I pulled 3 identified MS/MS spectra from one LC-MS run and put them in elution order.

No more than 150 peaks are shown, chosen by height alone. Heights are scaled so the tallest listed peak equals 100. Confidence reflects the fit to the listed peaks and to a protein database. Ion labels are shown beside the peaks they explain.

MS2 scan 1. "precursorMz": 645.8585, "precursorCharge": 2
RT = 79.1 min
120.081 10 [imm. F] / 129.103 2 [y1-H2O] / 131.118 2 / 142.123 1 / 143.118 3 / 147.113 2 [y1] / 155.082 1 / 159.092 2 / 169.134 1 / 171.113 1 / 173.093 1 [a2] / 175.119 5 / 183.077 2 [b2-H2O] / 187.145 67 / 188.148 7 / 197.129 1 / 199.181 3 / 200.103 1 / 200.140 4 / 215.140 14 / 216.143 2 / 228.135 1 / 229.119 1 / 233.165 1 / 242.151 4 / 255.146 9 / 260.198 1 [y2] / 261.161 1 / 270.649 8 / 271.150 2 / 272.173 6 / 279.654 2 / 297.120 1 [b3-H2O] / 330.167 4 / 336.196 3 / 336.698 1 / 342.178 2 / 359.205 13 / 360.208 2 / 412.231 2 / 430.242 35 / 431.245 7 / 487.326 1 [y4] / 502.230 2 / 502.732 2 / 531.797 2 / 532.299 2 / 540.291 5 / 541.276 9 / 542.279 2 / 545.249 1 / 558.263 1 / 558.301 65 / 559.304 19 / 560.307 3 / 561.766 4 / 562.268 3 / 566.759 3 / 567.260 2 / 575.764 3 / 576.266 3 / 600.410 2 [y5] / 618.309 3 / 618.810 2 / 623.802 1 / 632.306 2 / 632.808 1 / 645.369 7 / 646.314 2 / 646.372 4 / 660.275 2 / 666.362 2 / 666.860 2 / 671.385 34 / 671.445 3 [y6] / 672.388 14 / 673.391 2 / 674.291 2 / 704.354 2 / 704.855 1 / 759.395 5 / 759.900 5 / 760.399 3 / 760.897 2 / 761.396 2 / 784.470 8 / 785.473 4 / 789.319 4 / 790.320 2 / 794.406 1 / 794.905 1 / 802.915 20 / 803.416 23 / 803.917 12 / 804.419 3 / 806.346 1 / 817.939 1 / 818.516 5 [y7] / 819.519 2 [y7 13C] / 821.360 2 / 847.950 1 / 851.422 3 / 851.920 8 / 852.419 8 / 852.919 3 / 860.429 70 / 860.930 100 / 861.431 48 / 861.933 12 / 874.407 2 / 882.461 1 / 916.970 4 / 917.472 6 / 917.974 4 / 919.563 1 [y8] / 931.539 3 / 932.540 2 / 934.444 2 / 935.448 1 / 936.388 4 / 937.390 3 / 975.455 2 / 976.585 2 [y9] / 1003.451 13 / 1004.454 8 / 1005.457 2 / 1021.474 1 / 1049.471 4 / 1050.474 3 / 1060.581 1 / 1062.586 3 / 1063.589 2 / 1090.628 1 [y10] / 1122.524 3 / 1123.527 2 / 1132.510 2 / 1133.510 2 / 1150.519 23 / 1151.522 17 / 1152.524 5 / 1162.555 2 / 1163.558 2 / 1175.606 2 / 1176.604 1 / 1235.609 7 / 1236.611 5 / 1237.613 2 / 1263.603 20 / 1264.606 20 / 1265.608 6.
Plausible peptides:
- EANGTFALNLLK 0.90
Bond coverage: 9 of 11
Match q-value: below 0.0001
Further peaks fit a co-eluting peptide: TLDSWRDEFLIQASPR [z=3] - y1 175.119, b2 215.140, y2 272.173, b3 330.167, y3 359.205, y4 430.242, y5 558.301, y6 671.385, y7 784.470, b7 874.407, y8 931.539, b8 1003.451, y9 1060.581, b9 1150.519, y10 1175.606, b10 1263.603

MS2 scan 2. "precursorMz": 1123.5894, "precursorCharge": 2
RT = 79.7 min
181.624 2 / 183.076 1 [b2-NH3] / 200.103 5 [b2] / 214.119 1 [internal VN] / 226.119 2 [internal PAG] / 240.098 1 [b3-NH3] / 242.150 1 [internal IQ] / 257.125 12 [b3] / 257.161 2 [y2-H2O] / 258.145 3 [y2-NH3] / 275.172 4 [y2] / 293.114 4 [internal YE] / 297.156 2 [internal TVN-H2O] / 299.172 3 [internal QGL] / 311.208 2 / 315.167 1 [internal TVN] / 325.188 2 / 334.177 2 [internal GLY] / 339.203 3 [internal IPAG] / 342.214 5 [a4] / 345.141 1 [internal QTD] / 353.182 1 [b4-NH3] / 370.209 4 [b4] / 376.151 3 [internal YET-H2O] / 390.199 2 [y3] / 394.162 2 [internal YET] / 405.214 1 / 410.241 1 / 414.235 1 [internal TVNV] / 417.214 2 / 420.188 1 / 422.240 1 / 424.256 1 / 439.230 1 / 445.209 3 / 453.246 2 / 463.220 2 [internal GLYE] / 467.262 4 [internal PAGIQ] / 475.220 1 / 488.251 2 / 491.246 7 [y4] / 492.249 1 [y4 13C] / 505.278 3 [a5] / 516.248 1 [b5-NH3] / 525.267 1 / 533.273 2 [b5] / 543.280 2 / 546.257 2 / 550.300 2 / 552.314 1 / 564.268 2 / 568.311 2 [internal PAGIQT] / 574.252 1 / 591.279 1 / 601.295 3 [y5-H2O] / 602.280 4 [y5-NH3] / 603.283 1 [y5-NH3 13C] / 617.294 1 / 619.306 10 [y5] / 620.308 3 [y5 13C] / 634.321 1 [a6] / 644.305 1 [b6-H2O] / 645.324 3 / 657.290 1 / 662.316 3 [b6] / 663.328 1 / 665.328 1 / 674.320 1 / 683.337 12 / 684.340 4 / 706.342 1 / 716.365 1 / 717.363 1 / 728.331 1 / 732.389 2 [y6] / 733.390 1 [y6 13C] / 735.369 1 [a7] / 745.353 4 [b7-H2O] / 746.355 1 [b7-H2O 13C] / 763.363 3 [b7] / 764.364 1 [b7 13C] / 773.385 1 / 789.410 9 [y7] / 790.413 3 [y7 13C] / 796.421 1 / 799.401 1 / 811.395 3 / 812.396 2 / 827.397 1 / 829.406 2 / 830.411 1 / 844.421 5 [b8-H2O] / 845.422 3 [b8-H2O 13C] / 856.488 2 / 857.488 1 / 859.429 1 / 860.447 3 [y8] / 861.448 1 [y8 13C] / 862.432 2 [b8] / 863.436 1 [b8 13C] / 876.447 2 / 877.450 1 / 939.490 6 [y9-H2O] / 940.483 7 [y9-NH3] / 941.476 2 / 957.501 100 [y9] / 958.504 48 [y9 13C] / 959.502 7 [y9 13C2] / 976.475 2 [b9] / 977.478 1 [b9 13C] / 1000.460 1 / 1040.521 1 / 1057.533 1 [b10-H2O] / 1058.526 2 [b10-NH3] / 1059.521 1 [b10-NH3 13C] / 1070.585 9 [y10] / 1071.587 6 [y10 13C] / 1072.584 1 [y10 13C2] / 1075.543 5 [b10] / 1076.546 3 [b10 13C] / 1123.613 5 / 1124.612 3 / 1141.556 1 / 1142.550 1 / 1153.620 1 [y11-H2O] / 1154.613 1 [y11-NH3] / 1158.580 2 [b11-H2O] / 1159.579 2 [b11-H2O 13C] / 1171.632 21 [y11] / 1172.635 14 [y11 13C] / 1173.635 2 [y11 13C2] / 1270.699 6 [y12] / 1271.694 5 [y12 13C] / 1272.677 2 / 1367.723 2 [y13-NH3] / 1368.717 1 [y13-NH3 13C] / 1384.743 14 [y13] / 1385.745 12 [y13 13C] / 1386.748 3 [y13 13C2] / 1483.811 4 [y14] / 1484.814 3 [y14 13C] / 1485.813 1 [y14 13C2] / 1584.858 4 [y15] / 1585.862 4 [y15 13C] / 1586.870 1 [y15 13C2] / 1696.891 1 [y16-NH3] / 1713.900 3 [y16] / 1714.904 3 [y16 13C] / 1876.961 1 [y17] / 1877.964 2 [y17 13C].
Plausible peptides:
- AQGLYETVNVTIPAGIQTDQK 0.99
Bond coverage: 18 of 20
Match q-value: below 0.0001

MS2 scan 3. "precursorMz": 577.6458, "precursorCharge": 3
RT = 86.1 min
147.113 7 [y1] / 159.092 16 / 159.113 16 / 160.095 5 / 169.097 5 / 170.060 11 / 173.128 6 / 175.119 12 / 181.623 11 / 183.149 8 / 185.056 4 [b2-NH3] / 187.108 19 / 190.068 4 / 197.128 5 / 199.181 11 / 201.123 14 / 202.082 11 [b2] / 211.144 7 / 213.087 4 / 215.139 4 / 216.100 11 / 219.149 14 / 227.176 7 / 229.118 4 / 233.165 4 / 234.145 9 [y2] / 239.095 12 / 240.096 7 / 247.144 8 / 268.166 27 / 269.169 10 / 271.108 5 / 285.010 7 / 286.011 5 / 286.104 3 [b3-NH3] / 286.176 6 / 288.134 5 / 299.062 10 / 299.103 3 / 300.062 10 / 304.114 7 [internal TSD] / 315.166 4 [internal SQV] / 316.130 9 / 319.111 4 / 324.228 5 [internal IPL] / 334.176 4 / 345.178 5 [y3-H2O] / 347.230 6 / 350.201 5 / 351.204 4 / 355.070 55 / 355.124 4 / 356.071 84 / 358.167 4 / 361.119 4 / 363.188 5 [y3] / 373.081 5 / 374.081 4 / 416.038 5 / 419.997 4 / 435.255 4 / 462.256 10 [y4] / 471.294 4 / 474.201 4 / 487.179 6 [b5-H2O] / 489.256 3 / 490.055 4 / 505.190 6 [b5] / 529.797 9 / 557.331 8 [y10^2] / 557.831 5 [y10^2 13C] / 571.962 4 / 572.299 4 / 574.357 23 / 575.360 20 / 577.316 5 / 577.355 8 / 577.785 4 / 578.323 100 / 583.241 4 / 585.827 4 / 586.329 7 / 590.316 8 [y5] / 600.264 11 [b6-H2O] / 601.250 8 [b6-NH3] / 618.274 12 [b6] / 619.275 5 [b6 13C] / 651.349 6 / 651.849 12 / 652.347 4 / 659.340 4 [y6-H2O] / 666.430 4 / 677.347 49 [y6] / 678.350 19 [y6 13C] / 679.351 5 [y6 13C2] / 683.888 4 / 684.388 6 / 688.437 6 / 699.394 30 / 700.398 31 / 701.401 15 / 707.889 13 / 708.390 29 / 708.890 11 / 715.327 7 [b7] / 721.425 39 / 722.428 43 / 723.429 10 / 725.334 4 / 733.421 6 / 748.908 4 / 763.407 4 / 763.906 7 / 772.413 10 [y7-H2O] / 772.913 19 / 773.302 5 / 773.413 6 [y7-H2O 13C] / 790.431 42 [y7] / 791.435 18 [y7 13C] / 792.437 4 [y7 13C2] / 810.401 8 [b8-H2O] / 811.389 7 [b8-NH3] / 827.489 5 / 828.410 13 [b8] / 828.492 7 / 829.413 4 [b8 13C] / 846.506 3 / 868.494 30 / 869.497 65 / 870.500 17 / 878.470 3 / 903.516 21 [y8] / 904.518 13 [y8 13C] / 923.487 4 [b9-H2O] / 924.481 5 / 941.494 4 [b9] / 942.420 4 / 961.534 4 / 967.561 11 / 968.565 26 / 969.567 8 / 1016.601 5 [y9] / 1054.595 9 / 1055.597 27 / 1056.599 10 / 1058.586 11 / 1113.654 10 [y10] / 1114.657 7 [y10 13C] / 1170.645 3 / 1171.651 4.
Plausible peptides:
- SNTSDIPLLLSQVESK 0.99
Bond coverage: 12 of 15
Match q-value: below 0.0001

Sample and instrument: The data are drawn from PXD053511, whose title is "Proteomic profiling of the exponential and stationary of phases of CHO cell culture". The biological material was derived from Cricetulus griseus. A non-antibody-producing CHO-K1GS cell line was grown in shake flasks to compare the proteome of exponential and stationary growth phases. Cells were harvested at 96 h (exponential, n = 4 flasks) and at 168 h (stationary, n = 4 flasks) after seeding. Proteins were cut into peptides with trypsin. Spectra were acquired by HCD fragmentation; the instrument was Orbitrap Eclipse.